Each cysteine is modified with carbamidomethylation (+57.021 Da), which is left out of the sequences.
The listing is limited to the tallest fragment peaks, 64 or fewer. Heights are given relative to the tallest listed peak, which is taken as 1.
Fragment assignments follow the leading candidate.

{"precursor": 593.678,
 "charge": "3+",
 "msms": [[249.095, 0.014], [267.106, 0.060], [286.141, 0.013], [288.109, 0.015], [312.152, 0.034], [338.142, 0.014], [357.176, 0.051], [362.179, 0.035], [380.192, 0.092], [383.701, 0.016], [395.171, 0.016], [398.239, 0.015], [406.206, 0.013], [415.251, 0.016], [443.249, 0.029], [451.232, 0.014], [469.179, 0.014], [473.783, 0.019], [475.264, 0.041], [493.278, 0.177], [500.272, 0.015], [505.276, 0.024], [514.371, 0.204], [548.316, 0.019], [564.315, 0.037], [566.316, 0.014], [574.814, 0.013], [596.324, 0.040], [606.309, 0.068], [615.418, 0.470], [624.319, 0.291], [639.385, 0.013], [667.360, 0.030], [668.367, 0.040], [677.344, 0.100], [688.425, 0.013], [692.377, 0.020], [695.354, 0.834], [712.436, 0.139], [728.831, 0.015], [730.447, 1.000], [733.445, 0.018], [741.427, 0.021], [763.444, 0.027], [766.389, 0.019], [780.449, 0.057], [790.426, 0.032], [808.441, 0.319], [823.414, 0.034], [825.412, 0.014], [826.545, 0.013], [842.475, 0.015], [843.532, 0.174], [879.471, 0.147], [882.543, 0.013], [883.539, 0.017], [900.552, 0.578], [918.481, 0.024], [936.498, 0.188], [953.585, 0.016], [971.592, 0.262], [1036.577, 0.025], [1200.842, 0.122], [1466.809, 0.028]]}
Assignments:
* 514.371 = y4
* 615.418 = y5 +T
* 730.447 = y6 +D
* 843.532 = y7 +I
* 900.552 = y8 +G
* 971.592 = y9 +A
* 267.106 = b2 +EH
* 380.192 = b3 +L
* 493.278 = b4 +L
* 624.319 = b5 +M
* 695.354 = b6 +A
* 808.441 = b7 +L
* 879.471 = b8 +A
* 936.498 = b9 +G
* 712.436 = y6-H2O
* 882.543 = y8-H2O
* 953.585 = y9-H2O
* 249.095 = b2-H2O
* 362.179 = b3-H2O
* 475.264 = b4-H2O
* 606.309 = b5-H2O
* 677.344 = b6-H2O
* 790.426 = b7-H2O
* 918.481 = b9-H2O
* 596.324 = a5
* 667.360 = a6
* 780.449 = a7
* 286.141 = internal-GID
* 357.176 = internal-AGID
* 443.249 = internal-IDTL
Candidates:
1. EHLLMALAGIDTLLIR (99%)
PTMs: none
Elemental formula: C80H139N21O22S
Monoisotopic mass: 1778.0124 Da
Intensity explained: 88%
Bond coverage: 11 of 15
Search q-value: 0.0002
Protein match: Basement membrane-specific heparan sulfate proteoglycan core protein (HSPG2, P98160)
Species: Homo sapiens
Precursor neutral mass: 1778.012 Da

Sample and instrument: Sampled organism(s): Homo sapiens. Proteolytic enzyme: trypsin. The measurements were made on timsTOF Pro. Fragments with a clear isotope pattern were recalculated as singly charged ions.